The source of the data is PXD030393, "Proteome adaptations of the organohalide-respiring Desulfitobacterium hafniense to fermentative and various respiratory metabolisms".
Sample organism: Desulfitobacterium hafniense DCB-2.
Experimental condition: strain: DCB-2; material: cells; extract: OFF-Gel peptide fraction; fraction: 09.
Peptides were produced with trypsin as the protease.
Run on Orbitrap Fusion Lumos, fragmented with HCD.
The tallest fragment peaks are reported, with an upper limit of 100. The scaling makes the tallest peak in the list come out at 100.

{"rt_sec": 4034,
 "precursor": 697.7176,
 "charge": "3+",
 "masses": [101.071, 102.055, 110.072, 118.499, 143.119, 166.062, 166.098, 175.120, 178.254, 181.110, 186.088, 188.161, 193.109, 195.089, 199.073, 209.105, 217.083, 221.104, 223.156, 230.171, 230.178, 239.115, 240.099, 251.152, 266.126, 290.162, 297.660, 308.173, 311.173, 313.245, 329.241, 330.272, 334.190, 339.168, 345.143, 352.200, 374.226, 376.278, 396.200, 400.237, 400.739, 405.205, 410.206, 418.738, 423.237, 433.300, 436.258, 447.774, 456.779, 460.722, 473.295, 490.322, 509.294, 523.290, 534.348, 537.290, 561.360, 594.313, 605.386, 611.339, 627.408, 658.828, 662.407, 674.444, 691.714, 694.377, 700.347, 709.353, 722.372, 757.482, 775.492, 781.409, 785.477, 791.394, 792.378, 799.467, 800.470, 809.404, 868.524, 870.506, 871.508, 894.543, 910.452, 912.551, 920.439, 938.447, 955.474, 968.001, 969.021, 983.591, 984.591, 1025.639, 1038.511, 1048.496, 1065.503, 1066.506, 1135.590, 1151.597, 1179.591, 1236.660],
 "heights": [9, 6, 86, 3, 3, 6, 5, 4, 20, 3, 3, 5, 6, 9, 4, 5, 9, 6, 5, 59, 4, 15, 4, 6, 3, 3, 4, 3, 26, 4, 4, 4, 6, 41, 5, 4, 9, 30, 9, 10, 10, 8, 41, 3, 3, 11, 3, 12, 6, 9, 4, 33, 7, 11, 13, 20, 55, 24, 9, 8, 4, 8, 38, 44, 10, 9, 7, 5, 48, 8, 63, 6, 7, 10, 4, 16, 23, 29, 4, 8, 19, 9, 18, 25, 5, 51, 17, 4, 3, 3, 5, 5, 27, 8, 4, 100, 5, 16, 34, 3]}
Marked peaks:
376.278 y(1)
490.322 y(2)
561.360 y(3)
674.444 y(4)
775.492 y(5)
912.551 y(6)
456.779 y(6)^2+
1025.639 y(7)
374.226 b(2)
537.290 b(3)
594.313 b(4)
722.372 b(5)
809.404 b(6)
938.447 b(7)
1066.506 b(8)
1179.591 b(9)
658.828 b(10)^2+
709.353 b(11)^2+
473.295 y(2)-17
757.482 y(5)-18
894.543 y(6)-18
447.774 y(6)-18^2+
791.394 b(6)-18
792.378 b(6)-17
920.439 b(7)-18
1048.496 b(8)-18
700.347 b(11)-18^2+
509.294 a(3)
694.377 a(5)
781.409 a(6)
910.452 a(7)
1038.511 a(8)
1151.597 a(9)
691.714 parent-18^3+
186.088 GQ internal
199.073 SE-18 internal
217.083 SE internal
221.104 HT-18 internal
223.156 IH-28 internal
239.115 HT internal
251.152 IH internal
334.190 IHT-18 internal
345.143 QSE internal
352.200 IHT internal
423.237 HTLA internal
101.071 immonium Q
102.055 immonium E
110.072 immonium H
230.171 intact tag
Plausible peptides:
  (+229.16)-GSYGQSEQIHTLANK(+229.16): 0.99
Elemental formula: C85[13C]8H149N23[15N]2O29
Monoisotopic mass: 2090.1162 Da
Bond coverage: 13 of 14
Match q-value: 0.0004
From protein: Substrate-binding region of ABC-type glycine betaine transport system (Dhaf_2308, B8FTA5)
Position in protein: 228-242
Taxon: Desulfitobacterium hafniense